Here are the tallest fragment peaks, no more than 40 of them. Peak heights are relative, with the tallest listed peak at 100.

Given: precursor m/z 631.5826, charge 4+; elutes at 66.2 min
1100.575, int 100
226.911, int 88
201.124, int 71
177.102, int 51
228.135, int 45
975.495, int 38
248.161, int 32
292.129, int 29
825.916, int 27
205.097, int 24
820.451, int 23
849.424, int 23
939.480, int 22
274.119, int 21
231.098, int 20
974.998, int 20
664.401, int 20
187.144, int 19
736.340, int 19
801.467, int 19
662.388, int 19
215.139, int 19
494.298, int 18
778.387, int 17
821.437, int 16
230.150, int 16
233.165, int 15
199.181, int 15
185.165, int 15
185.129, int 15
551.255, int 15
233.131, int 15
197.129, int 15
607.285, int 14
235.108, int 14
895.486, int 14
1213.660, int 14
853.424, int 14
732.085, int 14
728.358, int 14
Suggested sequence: GLGFSIAGGIGNEHIPSDHGIFVTK (90%)
Molecular formula: C114H175N31O34
Calculated mass: 2522.2918 Da
Precursor error: +3.8 ppm
Explained intensity: 43%
Backbone bonds with an ion: 10 of 24
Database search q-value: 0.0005
Stretches of unproven order: G1-G3, F4-I6, G8-I10, G11-H14, P16-D18, G20-I21, F22-V23, T24-K25
Fragment ions: b3 = 228.135; y2-H2O = 230.150; y2 = 248.161; internal GFS-H2O = 274.119; internal GFS = 292.129; y4 = 494.298; internal PSDHGI = 607.285; y6 = 664.401; y7 = 801.467; y15++ = 825.916; y18++ = 939.480; y19++ = 974.998; y19++ M+1 = 975.495; y10 = 1100.575; y11 = 1213.660

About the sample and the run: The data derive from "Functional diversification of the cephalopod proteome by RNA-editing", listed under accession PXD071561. Sampled organism(s): Doryteuthis pealeii. The study examines how extensive ADAR-mediated RNA editing in the squid Doryteuthis pealeii diversifies its proteome. Recoded peptides were measured by quantitative proteomics, together with acetylation, ADP-ribosylation and ubiquitin enrichments and matching abundance runs, to assess effects on protein stability, localization, modifications and activity. Digest: trypsin. Mass spectrometer: Orbitrap Exploris 480. Fragmentation method: HCD.